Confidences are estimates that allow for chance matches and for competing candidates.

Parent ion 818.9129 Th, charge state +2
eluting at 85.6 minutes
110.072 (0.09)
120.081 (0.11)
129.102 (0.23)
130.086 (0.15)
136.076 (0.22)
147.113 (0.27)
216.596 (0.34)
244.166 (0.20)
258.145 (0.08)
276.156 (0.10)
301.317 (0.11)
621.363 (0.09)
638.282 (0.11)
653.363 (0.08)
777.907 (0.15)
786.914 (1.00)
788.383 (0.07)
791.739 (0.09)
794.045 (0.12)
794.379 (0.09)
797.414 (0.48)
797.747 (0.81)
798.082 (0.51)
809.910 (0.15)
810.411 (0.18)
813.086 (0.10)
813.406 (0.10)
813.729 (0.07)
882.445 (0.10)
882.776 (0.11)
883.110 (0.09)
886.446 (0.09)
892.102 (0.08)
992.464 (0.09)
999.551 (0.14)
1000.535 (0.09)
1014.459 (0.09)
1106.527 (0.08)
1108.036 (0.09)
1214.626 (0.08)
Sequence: ESDSVLRVLSQM(ox)EK
Estimated probability: 90%
Lower-ranked matches: n/a
Modifications: oxidation on M12; Molecular formula: C67H117N19O26S; Precursor error: -1.6 ppm; Intensity explained: 37%; Cleavages seen: 5 of 13; Protein's organism: Mus musculus; Neutral mass: 1635.811 Da
Peak assignments:
110.072 (0.09) (none)
120.081 (0.11) (none)
129.102 (0.23) (y1-H2O)
130.086 (0.15) (y1-NH3)
136.076 (0.22) (none)
147.113 (0.27) (y1)
216.596 (0.34) (none)
244.166 (0.20) (none)
258.145 (0.08) (y2-H2O)
276.156 (0.10) (y2)
301.317 (0.11) (none)
621.363 (0.09) (y11-CH4SO 2+)
638.282 (0.11) (y5)
653.363 (0.08) (y11 2+)
777.907 (0.15) (none)
786.914 (1.00) (precursor-CH4SO 2+)
788.383 (0.07) (none)
791.739 (0.09) (none)
794.045 (0.12) (none)
794.379 (0.09) (none)
797.414 (0.48) (none)
797.747 (0.81) (none)
798.082 (0.51) (none)
809.910 (0.15) (precursor-H2O 2+)
810.411 (0.18) (precursor-NH3 2+)
813.086 (0.10) (none)
813.406 (0.10) (none)
813.729 (0.07) (none)
882.445 (0.10) (none)
882.776 (0.11) (none)
883.110 (0.09) (none)
886.446 (0.09) (none)
892.102 (0.08) (none)
992.464 (0.09) (none)
999.551 (0.14) (b9)
1000.535 (0.09) (none)
1014.459 (0.09) (none)
1106.527 (0.08) (none)
1108.036 (0.09) (none)
1214.626 (0.08) (b11)

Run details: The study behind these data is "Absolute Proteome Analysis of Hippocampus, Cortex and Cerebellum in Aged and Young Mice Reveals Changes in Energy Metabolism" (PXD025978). The sample under study is from Mus musculus. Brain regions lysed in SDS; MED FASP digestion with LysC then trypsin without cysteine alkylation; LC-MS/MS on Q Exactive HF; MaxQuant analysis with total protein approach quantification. Protease used: trypsin. The mass spectrometer used was Q Exactive HF, with HCD as the fragmentation method.